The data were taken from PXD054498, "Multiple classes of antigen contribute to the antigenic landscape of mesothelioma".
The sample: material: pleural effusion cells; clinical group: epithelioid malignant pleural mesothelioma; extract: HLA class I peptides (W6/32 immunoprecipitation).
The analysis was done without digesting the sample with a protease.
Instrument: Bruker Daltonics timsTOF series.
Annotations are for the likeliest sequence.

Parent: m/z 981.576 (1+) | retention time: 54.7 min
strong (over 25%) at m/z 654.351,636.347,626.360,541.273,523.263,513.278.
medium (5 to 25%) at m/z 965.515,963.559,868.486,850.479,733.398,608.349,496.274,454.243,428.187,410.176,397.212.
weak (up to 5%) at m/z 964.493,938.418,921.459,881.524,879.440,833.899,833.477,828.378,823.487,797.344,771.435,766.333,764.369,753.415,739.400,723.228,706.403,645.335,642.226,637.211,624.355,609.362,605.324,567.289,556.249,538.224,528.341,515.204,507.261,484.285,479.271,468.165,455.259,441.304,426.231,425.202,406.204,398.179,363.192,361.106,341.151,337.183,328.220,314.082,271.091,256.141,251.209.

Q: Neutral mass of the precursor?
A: 980.569 Da, obtained as 1 × (m/z − 1.00728).

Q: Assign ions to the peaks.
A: 328.220 = y3, 441.304 = y4, 528.341 = y5, 771.435 = y7, 868.486 = y8, 454.243 = b4, 541.273 = b5, 654.351 = b6, 850.479 = b8, 753.415 = y7-H2O, 523.263 = b5-H2O, 636.347 = b6-H2O, 733.398 = b7-H2O, 513.278 = a5, 626.360 = a6, 963.559 = precursor-H2O, 428.187 = PWGS internal

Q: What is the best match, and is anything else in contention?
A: IPWGSIPVL 0.99

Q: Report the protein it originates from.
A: Complement C1q subcomponent subunit B (C1QB, P02746), residues 5 to 13.

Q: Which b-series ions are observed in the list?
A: b4, b5, b6 and b8.

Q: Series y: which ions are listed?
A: y3, y4, y5, y7 and y8.

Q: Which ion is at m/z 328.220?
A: The signal at m/z 328.220 is annotated y3: the last 3 residues (PVL), charge 1+.